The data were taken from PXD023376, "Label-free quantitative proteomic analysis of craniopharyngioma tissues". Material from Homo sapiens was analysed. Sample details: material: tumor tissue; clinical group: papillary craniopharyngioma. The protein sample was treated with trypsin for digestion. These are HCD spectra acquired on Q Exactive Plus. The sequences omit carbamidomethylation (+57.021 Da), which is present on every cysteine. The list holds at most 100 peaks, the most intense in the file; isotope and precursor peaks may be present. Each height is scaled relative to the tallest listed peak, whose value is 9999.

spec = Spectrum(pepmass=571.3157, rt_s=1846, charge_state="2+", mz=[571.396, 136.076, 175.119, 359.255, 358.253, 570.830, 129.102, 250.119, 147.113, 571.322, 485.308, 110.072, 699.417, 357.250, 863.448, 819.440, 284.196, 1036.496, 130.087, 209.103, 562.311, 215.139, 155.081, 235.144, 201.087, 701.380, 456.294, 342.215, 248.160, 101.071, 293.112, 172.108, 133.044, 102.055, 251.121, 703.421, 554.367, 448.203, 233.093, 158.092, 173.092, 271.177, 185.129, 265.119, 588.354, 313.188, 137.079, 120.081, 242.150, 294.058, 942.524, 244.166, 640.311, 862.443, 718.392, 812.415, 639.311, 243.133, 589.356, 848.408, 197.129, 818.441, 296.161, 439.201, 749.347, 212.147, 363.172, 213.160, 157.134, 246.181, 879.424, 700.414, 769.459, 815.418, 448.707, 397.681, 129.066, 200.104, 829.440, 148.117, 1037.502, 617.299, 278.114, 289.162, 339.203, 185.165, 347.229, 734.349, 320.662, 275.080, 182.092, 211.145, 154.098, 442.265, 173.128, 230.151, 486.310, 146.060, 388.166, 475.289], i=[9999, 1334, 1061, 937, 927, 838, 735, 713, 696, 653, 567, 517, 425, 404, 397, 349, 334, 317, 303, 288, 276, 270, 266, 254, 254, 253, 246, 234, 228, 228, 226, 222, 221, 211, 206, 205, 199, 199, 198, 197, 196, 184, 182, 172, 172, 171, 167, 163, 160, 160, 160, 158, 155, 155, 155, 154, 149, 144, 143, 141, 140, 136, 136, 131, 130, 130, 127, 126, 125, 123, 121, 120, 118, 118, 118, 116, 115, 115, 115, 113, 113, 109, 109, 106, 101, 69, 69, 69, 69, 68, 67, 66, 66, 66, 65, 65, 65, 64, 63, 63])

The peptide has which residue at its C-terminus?
K (lysine).

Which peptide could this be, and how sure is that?
1. QALQTDPAAVK (confidence 99%)

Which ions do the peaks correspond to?
101.071 a1, 129.102 y1-H2O, 130.087 y1-NH3, 147.113 y1, 148.117 y1 isotope, 172.108 a2, 182.092 b2-H2O, 200.104 b2, 246.181 y2, 296.161 b3-NH3, 313.188 b3, 485.308 y5, 486.310 y5 isotope, 562.311 prec-H2O 2+, 639.311 b6-H2O, 701.380 y7, 812.415 y8-NH3, 829.440 y8, 879.424 b9-NH3, 942.524 y9

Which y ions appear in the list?
y1, y2, y5, y7, y8 and y9.

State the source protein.
Unconventional myosin-IXb (MYO9B, Q13459), residues 1748 to 1758.